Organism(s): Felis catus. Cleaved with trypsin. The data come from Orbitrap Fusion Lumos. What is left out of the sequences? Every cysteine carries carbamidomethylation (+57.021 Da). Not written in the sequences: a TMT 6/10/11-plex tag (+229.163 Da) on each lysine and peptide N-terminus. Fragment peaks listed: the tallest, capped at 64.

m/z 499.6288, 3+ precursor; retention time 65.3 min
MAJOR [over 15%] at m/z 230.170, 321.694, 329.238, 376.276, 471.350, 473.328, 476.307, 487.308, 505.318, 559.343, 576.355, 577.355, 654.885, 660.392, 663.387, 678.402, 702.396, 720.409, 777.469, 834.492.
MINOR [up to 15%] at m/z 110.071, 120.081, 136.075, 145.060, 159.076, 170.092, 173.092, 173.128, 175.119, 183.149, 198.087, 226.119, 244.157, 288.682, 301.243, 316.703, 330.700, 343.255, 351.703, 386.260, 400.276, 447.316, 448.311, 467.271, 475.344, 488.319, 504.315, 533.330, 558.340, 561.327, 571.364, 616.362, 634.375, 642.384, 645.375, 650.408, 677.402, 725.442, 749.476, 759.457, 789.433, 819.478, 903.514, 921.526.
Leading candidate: VFTTVGSAEK
Match confidence: 99%
PTMs: only the fixed ones | Theoretical neutral mass: 1495.8652 Da | Cleavages seen: 9 of 9 | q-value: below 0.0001 | Protein match: Fatty acid synthase (FASN, A0ABI7YDG3) | Location: 1850-1859 | Neutral mass: 1495.865 Da | Order not fixed by the main ion series: none
Matched peaks:
376.276 y1
505.318 y2
576.355 y3
288.682 y3 2+
663.387 y4
720.409 y5
819.478 y6
329.238 b1
476.307 b2
577.355 b3
678.402 b4
777.469 b5
834.492 b6
921.526 b7
487.308 y2-H2O
244.157 y2-H2O 2+
558.340 y3-H2O
645.375 y4-H2O
702.396 y5-H2O
351.703 y5-H2O 2+
559.343 b3-H2O
660.392 b4-H2O
759.457 b5-H2O
903.514 b7-H2O
301.243 a1
448.311 a2
650.408 a4
749.476 a5
145.060 GS internal
159.076 SA internal
120.081 immonium F
230.170 whole tag